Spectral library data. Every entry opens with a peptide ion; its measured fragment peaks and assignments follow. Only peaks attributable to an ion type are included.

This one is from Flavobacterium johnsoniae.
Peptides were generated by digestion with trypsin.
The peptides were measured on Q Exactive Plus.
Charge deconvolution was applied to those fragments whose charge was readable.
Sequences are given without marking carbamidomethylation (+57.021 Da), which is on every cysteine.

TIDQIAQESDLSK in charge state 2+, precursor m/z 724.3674
```
129.102 (I=22) "y1-H2O"
130.086 (I=12) "y1-NH3"
147.113 (I=22) "y1"
187.144 (I=100) "a2"
201.124 (I=5) "internal LS"
215.139 (I=37) "b2"
244.092 (I=15) "internal DQ"
312.154 (I=9) "b3-H2O"
357.176 (I=5) "internal IDQ"
458.223 (I=10) "b4"
549.286 (I=11) "y5"
624.336 (I=5) "b6-H2O"
678.329 (I=6) "y6"
806.386 (I=15) "y7"
877.427 (I=72) "y8"
990.499 (I=23) "y9"
1233.590 (I=30) "y11"
```
Confidence: firm

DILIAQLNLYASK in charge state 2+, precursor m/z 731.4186
```
129.102 (I=9) "y1-H2O"
130.086 (I=6) "y1-NH3"
136.076 (I=11) "imm. Y"
147.113 (I=8) "y1"
199.180 (I=18) "internal IL-CO"
200.103 (I=5) "internal AQ"
201.123 (I=55) "a2"
227.175 (I=12) "internal IL"
228.134 (I=4) "internal LN"
229.118 (I=89) "b2"
234.144 (I=8) "y2"
298.213 (I=3) "internal LIA"
305.181 (I=12) "y3"
313.186 (I=3) "internal IAQ"
342.202 (I=80) "b3"
455.286 (I=12) "b4"
468.247 (I=17) "y4"
581.328 (I=7) "y5"
695.371 (I=17) "y6"
808.461 (I=25) "y7"
936.515 (I=26) "y8"
990.520 (I=7) "y9-NH3"
1007.552 (I=100) "y9"
1120.634 (I=37) "y10"
1233.720 (I=8) "y11"
```
Confidence: firm

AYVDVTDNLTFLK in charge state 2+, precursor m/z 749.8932
```
120.081 (I=11) "imm. F"
129.102 (I=7) "y1-H2O"
130.086 (I=4) "y1-NH3"
136.076 (I=55) "imm. Y"
147.113 (I=11) "y1"
187.108 (I=7) "internal VD-CO"
207.113 (I=100) "a2"
215.102 (I=11) "internal VD"
233.164 (I=4) "internal FL-CO"
235.107 (I=92) "b2"
260.198 (I=7) "y2"
261.159 (I=6) "internal FL"
314.171 (I=4) "internal VDV"
334.176 (I=9) "b3"
378.165 (I=6) "internal YVD"
407.266 (I=14) "y3"
449.202 (I=18) "b4"
508.312 (I=18) "y4"
621.396 (I=5) "y5"
735.438 (I=14) "y6"
850.464 (I=26) "y7"
951.513 (I=83) "y8"
1050.581 (I=35) "y9"
1165.607 (I=94) "y10"
1264.673 (I=40) "y11"
```
Confidence: firm

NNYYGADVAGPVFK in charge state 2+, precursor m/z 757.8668
```
120.081 (I=40) "imm. F"
129.102 (I=23) "y1-H2O"
130.086 (I=10) "y1-NH3"
136.076 (I=60) "imm. Y"
147.113 (I=32) "y1"
212.066 (I=24) "b2-NH3"
228.133 (I=15) "internal VAG"
229.093 (I=87) "b2"
294.181 (I=30) "y2"
392.155 (I=51) "b3"
547.323 (I=17) "y5"
960.515 (I=100) "y10"
1123.568 (I=34) "y11"
```
Confidence: firm